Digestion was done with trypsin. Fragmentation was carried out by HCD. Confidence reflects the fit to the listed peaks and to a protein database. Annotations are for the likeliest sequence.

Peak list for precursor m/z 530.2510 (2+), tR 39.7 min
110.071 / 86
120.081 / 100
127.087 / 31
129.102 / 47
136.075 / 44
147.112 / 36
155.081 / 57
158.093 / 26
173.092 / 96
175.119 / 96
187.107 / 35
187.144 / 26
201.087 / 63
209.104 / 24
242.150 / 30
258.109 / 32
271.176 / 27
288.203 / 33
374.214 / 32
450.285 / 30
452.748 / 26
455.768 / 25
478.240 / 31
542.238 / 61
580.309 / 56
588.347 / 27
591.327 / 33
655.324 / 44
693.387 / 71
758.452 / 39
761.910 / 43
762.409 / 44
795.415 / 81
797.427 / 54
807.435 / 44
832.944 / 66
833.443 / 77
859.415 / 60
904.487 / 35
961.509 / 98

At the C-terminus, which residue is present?
R, arginine.

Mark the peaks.
175.119: y1 +R | 542.238: y4 +GM(ox)Y | 655.324: y5 +L | 859.415: y7 +GF | 201.087: b2 +AE | 258.109: b3 +G | 158.093: y1-NH3 | 478.240: y4-CH4SO | 591.327: y5-CH4SO | 795.415: y7-CH4SO | 173.092: a2 | 120.081: imm. F | 136.075: imm. Y

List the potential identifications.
{"AEGFLGM(ox)YR": 0.99}
Likely interfering peptide: KHALLEADVAAHQDRIDGITIQAR/5 at m/z 529.09, with 374.214: y3 | 450.285: b4 | 588.347: y5 | 758.452: y7